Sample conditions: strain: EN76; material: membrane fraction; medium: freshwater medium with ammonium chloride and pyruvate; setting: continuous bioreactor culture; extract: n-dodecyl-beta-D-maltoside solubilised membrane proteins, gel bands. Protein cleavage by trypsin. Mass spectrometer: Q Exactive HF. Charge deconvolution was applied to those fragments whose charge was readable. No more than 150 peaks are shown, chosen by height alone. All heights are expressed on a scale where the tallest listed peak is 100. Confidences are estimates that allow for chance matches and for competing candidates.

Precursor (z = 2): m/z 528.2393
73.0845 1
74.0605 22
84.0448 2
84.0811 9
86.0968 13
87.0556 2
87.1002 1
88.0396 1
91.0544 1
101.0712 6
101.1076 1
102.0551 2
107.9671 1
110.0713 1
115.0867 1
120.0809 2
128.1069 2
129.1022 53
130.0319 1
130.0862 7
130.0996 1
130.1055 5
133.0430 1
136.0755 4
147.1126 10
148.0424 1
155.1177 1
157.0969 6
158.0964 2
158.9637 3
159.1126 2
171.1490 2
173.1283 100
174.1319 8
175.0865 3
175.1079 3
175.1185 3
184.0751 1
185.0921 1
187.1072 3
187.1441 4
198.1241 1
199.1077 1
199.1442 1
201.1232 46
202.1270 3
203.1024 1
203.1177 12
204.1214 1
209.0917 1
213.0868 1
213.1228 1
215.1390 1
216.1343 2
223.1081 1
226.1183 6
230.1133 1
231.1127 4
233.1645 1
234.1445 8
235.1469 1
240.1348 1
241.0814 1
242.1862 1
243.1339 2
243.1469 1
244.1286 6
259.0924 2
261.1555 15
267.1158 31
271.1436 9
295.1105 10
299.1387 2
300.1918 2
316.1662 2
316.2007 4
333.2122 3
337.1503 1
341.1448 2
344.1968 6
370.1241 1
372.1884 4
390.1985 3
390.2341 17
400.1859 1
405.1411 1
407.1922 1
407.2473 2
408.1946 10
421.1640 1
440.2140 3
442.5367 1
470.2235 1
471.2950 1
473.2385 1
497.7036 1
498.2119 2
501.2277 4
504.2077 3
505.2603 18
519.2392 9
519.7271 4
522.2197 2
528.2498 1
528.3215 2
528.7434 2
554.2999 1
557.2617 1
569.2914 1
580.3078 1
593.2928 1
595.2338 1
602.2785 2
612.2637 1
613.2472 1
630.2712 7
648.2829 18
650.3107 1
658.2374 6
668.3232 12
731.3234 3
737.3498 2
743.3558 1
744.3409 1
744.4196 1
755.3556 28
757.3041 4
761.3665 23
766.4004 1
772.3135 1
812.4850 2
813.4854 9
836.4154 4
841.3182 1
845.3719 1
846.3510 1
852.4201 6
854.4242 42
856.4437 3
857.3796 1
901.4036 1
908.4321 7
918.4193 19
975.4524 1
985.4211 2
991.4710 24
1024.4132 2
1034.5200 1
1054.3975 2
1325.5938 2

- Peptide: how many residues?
  Peptide length = 8 residues.

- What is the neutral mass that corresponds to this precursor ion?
  Neutral mass: 1054.464 Da; formula: (m/z − 1.00728) × 2.

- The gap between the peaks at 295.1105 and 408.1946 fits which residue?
  The separation is 113.0841, consistent with leucine or isoleucine (L/I) at residue mass 113.0841.

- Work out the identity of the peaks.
  y1 147.1126, y2 261.1555, y3 390.1985, y4 519.2392, y5 648.2829, y6 761.3665, y7 908.4321, b2 295.1105, b3 408.1946, y1-H2O 129.1022, y1-NH3 130.0862, y2-H2O 243.1469, y2-NH3 244.1286, y3-H2O 372.1884, y4-H2O 501.2277, y5-H2O 630.2712, y6-H2O 743.3558, y6-NH3 744.3409, b2-CH4SO 231.1127, b3-CH4SO 344.1968, b4-CH4SO 473.2385, b5-CH4SO 602.2785, b6-CH4SO 731.3234, b7-CH4SO 845.3719, a2 267.1158, parent-NH3²⁺ 519.7271, E-H2O immonium 84.0448, K-NH3 immonium 84.0811, L/I immonium 86.0968, N immonium 87.0556, K immonium 101.1076, E immonium 102.0551, F immonium 120.0809, L/I immonium isotope 87.1002

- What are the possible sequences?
  M(+15.99)FLEEENK
Assignment confidence: confident